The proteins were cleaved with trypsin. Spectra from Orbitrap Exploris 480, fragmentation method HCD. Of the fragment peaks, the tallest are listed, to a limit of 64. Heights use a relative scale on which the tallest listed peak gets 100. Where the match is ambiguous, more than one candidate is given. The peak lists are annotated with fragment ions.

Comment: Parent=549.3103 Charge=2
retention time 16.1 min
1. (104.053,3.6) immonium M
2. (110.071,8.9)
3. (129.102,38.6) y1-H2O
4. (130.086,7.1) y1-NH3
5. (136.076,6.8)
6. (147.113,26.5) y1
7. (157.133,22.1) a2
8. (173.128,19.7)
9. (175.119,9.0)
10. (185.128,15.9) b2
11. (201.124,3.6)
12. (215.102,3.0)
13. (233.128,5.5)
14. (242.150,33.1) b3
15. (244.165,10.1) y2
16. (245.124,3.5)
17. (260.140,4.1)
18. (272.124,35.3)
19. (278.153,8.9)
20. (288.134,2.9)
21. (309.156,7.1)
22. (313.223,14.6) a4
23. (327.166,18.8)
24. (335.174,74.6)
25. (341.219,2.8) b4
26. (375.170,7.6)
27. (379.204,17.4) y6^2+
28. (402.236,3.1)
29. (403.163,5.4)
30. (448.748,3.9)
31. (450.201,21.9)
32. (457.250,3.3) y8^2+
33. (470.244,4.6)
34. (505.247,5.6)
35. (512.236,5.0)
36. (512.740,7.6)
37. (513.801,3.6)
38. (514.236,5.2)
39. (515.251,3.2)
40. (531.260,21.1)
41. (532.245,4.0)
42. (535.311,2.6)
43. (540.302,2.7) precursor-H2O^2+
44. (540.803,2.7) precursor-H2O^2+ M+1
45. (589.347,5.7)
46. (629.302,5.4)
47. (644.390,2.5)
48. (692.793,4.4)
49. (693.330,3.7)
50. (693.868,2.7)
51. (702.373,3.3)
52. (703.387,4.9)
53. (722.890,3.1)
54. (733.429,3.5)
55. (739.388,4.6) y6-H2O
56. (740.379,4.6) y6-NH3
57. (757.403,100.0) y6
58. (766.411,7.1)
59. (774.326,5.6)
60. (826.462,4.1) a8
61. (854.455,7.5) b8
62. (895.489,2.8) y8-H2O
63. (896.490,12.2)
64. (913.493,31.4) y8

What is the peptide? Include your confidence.
ALGVPMREPK [0.99]

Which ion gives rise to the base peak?
m/z 757.403: y6, the last 6 residues (PMREPK), charge 1+.

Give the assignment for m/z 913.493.
m/z 913.493 is identified as y8, representing the last 8 residues (GVPMREPK), charge 1+.

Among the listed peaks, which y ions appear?
y1, y2, y6 and y8.